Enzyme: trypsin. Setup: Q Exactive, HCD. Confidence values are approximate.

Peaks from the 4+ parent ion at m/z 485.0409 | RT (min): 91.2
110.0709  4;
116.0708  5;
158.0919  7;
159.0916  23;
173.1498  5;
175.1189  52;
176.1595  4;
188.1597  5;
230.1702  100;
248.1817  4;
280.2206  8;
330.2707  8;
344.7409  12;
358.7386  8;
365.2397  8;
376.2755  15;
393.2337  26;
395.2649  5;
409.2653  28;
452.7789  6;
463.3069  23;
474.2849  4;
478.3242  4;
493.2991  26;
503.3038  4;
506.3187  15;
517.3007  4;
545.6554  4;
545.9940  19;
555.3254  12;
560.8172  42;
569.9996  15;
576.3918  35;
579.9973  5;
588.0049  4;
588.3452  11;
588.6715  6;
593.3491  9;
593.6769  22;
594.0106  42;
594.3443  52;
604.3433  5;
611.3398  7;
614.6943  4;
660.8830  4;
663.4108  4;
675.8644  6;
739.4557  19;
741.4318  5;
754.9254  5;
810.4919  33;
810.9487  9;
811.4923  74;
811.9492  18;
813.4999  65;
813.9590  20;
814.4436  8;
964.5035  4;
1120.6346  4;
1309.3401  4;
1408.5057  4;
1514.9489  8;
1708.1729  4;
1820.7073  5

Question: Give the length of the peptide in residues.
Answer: A total of 10 residues.

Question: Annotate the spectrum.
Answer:
158.0919,y1-NH3
159.0916,immonium W
175.1189,y1
230.1702,cleaved tag
358.7386,b2++
409.2653,b3++
452.7789,b4++
493.2991,b7+++
503.3038,b5++
517.3007,y6++
555.3254,b8+++
560.8172,b6++
588.3452,b9+++
588.6715,b9+++ isotope
611.3398,y8++
675.8644,y9++
739.4557,b7++
1120.6346,b6

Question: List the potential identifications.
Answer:
- (+229.16)-K(+229.16)ETSTDK(+229.16)WVR (0.99)

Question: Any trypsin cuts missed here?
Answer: The sequence shows 2: after K1 and K7.

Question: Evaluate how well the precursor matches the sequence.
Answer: The error is -0.3 ppm, given a calculated m/z of 485.0410.